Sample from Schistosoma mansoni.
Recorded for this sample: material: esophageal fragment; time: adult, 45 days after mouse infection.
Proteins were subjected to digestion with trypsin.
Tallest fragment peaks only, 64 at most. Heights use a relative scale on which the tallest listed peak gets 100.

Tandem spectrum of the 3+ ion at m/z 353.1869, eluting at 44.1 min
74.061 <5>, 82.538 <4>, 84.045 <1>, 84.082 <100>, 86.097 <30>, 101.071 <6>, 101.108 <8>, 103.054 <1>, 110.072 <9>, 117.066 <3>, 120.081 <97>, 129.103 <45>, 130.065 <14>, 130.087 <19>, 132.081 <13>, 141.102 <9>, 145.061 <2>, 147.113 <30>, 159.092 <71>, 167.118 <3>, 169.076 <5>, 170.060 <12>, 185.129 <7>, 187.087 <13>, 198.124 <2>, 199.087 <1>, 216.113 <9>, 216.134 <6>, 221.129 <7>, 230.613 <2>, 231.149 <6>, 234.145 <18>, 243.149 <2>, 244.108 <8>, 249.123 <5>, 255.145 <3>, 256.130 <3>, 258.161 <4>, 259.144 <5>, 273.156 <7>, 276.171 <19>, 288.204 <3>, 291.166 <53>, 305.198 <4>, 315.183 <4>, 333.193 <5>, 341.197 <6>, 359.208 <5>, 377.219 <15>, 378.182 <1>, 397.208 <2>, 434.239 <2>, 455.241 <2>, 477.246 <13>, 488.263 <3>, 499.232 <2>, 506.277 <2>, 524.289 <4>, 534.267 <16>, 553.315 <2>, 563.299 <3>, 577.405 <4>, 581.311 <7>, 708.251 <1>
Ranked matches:
* KFTFGWGSK	secure
Modifications: none
Molecular formula: C52H72N12O12
Theoretical neutral mass: 1056.5393 Da
Error: -0.4 ppm
Matched intensity: 76%
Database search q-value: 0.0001
Source protein: Neuroblast differentiation-associated protein AHNAK (A0A913KUR9)
Protein's organism: Schistosoma mansoni
Measured neutral mass: 1056.539 Da
Fragment annotation: 147.113 is y1 | 74.061 is y1^2 | 234.145 is y2 | 291.166 is y3 | 477.246 is y4 | 534.267 is y5 | 276.171 is b2 | 377.219 is b3 | 524.289 is b4 | 581.311 is b5 | 129.103 is y1-18 | 130.087 is y1-17 | 216.134 is y2-18 | 273.156 is y3-18 | 230.613 is y4-17^2 | 258.161 is b2-18 | 259.144 is b2-17 | 359.208 is b3-18 | 506.277 is b4-18 | 563.299 is b5-18 | 101.108 is a1 | 553.315 is a5 | 117.066 is GS-28 internal | 145.061 is GS internal | 216.113 is GW-28 internal | 221.129 is FT-28 internal | 244.108 is GW internal | 249.123 is FT internal | 84.082 is Imm-K-17 | 120.081 is Imm-F | 159.092 is Imm-W